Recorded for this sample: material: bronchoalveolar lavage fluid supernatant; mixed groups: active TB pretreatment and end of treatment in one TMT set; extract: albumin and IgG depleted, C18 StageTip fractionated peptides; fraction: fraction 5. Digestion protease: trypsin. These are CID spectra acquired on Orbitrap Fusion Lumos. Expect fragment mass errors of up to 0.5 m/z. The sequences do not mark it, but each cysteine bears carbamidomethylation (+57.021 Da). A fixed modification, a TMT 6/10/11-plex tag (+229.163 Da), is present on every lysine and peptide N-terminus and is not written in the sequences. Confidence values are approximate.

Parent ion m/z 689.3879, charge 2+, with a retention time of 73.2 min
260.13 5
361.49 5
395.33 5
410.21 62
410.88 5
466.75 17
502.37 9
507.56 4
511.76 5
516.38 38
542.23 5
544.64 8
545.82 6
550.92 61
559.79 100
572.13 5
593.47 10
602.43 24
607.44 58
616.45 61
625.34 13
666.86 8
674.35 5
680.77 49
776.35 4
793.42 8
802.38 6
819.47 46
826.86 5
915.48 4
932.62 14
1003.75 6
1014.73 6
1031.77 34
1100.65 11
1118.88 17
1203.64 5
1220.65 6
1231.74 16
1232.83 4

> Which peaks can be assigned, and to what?
mz,ion
260.13,y(2)+
410.21,b(5)++
466.75,b(6)++
516.38,b(7)++
559.79,y(5)+ or b(8)++
616.45,b(9)++
674.35,y(6)+
680.77,precursor-H2O++
802.38,b(5)-NH3+
819.47,b(5)+
915.48,b(6)-NH3+
932.62,b(6)+
1003.75,a(7)+
1014.73,b(7)-NH3+
1031.77,b(7)+
1100.65,b(8)-H2O+
1118.88,b(8)+
1231.74,b(9)+
1232.83,b(9)+ isotope

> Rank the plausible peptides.
RNFGDLVSIQ
Assignment confidence: 0.99
Next best: none found

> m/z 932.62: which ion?
mz=932.62; ion=b(6)+; description=the first 6 residues (RNFGDL), charge 1+